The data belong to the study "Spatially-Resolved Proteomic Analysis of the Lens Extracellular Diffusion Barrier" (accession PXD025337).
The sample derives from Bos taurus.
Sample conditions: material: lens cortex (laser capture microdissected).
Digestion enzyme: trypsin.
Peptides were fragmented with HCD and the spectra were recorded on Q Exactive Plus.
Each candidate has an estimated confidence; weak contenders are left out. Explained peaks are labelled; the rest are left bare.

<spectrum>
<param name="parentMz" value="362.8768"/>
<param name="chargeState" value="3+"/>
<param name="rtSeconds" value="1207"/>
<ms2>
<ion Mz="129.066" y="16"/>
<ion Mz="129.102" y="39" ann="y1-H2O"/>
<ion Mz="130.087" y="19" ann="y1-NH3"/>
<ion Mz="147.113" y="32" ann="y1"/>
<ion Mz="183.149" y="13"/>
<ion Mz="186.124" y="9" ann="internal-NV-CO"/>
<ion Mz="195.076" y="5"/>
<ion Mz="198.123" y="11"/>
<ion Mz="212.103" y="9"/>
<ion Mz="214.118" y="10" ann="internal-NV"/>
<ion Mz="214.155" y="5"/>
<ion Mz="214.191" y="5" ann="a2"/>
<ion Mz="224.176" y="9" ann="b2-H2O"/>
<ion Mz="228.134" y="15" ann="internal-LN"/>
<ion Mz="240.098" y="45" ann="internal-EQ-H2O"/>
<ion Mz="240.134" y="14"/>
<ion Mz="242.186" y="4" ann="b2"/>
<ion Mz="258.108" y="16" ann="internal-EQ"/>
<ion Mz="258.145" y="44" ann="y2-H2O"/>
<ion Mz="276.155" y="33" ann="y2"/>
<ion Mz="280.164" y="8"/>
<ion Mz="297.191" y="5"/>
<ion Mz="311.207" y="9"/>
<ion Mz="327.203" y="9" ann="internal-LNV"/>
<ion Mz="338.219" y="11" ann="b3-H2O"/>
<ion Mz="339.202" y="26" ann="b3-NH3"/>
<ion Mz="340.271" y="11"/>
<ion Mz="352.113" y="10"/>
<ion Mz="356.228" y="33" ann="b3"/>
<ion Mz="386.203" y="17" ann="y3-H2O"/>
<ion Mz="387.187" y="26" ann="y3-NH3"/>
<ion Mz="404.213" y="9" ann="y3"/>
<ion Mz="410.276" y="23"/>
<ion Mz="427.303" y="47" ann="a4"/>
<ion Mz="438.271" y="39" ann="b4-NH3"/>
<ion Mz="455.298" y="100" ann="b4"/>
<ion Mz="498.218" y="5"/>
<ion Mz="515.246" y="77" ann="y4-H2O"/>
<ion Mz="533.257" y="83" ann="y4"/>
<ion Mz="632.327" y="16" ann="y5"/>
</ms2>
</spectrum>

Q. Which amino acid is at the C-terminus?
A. Lysine, written K.

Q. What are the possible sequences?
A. KLNVVEQEK
Probability: 99%
Other candidates: none close